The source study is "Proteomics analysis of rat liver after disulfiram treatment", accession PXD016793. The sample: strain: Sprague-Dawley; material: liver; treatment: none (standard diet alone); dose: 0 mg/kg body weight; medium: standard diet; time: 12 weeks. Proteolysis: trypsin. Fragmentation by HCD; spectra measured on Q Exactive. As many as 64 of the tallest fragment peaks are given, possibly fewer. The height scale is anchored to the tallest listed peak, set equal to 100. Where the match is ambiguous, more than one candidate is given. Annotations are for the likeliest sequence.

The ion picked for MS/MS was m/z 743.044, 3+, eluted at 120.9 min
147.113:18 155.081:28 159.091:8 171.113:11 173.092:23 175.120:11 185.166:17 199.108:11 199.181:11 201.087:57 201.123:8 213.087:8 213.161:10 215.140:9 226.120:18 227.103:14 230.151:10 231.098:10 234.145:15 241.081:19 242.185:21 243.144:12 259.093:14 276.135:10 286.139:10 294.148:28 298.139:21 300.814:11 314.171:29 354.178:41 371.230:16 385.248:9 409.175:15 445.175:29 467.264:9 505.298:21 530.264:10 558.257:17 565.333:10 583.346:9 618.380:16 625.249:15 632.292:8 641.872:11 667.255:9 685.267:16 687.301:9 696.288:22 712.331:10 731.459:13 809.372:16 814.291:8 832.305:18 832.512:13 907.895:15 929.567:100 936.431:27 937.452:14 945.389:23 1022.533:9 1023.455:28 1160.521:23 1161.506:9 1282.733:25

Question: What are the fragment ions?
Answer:
- y1, 147.113
- y2, 234.145
- y5, 505.298
- y6, 618.380
- y7, 731.459
- y8, 832.512
- y9, 929.567
- y13, 1282.733
- y13^2, 641.872
- b2, 259.093
- b6, 685.267
- b7, 832.305
- b8, 945.389
- y4-NH3^2, 201.123
- b2-H2O, 241.081
- b6-H2O, 667.255
- b7-H2O, 814.291
- a2, 231.098
- PGA internal, 226.120
- PEA internal, 298.139
- PGAQ internal, 354.178
- PEAM(ox) internal, 445.175
- PEAM(ox)L internal, 558.257
- PTLISA internal, 583.346

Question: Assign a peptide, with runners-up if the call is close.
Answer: EEEPEAM(ox)LPGAQPTLISAISK (very strong, 99%)